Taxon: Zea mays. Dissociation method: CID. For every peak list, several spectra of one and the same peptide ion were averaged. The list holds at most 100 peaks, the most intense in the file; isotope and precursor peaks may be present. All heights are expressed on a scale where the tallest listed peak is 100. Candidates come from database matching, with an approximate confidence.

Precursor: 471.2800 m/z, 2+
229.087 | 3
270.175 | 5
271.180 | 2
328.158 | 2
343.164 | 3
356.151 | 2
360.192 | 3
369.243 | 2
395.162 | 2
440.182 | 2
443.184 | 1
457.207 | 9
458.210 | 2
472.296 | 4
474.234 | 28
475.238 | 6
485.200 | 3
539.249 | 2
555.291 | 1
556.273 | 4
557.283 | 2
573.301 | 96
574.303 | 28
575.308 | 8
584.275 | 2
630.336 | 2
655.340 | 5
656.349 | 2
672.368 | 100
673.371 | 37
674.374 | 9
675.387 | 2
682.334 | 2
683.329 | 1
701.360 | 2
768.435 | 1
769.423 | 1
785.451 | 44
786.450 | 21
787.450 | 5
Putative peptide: GVIVVNNAR
Certainty: 0.99
Modifications: none; Intensity explained: 94%; Backbone bonds with an ion: 5 of 8; Order taken from the database: G1-V2, N7-R9
Assigned peaks: internal NN at 229.087, b3 at 270.175, b3 isotope at 271.180, internal VNN at 328.158, y3-NH3 at 343.164, y3 at 360.192, b4 at 369.243, y4-NH3 at 457.207, y4-NH3 isotope at 458.210, y4 at 474.234, y4 isotope at 475.238, y5-NH3 at 556.273, y5-NH3 isotope at 557.283, y5 at 573.301, y5 isotope at 574.303, y5 2nd isotope at 575.308, y6-NH3 at 655.340, y6-NH3 isotope at 656.349, y6 at 672.368, y6 isotope at 673.371, y6 2nd isotope at 674.374, y6 3rd isotope at 675.387, y7 at 785.451, y7 isotope at 786.450, y7 2nd isotope at 787.450